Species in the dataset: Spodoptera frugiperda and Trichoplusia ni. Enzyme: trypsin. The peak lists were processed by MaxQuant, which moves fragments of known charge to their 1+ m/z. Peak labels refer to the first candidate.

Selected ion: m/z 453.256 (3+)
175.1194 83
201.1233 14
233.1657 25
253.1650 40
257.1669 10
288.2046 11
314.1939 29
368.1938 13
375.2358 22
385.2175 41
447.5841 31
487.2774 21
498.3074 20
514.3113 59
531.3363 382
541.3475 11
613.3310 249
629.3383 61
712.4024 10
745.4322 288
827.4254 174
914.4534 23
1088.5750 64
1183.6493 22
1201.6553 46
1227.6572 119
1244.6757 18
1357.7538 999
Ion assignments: {"y1 +R": 175.1194, "y4 +SIR": 531.3363, "y6 +VD": 745.4322, "y8 2+ +LD": 487.2774, "y9 +D": 1088.5750, "y10 +R": 1244.6757, "b3 +IRD": 385.2175, "b4 +L": 498.3074, "b5 +D": 613.3310, "b6 +V": 712.4024, "b7 +D": 827.4254, "b8 +S": 914.4534, "b10 +IR": 1183.6493, "y2-NH3": 314.1939, "y4-NH3": 514.3113, "y4-H2O 2+": 257.1669, "y5-NH3": 629.3383, "y10-NH3": 1227.6572, "b2-NH3": 253.1650, "b3-NH3": 368.1938, "precursor-NH3 3+": 447.5841, "precursor": 1357.7538, "SI internal": 201.1233}
Possible identities:
1. IRDLDVDSIRR [0.99]
Mods: none
Formula: C56H100N20O19
Bond coverage: 9 of 10